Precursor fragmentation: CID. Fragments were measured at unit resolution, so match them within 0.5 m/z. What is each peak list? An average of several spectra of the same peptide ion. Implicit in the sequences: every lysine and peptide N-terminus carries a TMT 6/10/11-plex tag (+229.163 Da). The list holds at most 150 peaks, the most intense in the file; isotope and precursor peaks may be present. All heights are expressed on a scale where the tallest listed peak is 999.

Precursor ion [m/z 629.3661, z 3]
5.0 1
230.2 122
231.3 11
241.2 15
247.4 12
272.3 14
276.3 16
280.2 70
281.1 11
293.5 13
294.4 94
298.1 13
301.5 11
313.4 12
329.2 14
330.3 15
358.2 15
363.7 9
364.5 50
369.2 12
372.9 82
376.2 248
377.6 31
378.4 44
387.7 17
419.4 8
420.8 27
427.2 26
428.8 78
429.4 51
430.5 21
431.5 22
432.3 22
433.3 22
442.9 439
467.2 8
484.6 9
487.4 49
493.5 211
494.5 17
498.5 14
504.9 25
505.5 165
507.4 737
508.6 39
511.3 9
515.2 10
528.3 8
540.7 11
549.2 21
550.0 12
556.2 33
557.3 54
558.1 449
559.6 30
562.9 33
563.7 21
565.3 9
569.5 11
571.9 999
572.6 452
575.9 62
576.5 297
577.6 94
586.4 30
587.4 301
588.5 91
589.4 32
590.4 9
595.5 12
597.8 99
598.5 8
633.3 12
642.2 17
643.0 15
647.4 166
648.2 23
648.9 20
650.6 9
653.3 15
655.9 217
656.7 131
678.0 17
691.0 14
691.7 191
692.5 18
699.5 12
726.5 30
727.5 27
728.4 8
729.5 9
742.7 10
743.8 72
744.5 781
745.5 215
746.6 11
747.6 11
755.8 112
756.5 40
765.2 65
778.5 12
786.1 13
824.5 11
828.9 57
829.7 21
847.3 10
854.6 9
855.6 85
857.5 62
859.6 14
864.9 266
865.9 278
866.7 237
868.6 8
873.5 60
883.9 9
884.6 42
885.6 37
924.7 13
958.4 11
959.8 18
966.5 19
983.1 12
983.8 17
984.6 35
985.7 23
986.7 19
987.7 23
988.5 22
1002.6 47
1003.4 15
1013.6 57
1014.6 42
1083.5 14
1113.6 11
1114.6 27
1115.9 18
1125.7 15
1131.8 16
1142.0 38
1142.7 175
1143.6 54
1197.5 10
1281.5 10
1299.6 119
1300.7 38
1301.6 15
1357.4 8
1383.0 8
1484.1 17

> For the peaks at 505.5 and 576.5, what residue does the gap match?
The interval measures 71.0 and matches alanine (A), residue mass 71.0.

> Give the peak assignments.
294.4 [b1++]; 372.9 [y5++]; 376.2 [y1]; 378.4 [b3++]; 442.9 [b4++]; 487.4 [y2-H2O]; 505.5 [y2]; 507.4 [b5++]; 571.9 [b6++]; 576.5 [y3]; 577.6 [y3 M+1]; 587.4 [b1]; 588.5 [b1 M+1]; 647.4 [y4]; 648.2 [y4 M+1]; 655.9 [b8++]; 691.7 [b9++]; 726.5 [y5-H2O]; 744.5 [y5]; 745.5 [y5 M+1]; 755.8 [b10++ or b3]; 855.6 [y6-H2O]; 873.5 [y6]; 884.6 [b4]; 984.6 [y7-H2O]; 985.7 [y7-H2O M+1]; 1002.6 [y7]; 1003.4 [y7 M+1]; 1013.6 [b5]; 1014.6 [b5 M+1]; 1142.7 [b6]; 1143.6 [b6 M+1]; 1299.6 [y10]; 1300.7 [y10 M+1]

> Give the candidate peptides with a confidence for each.
  KPAEEEPAAEK (confidence 0.99)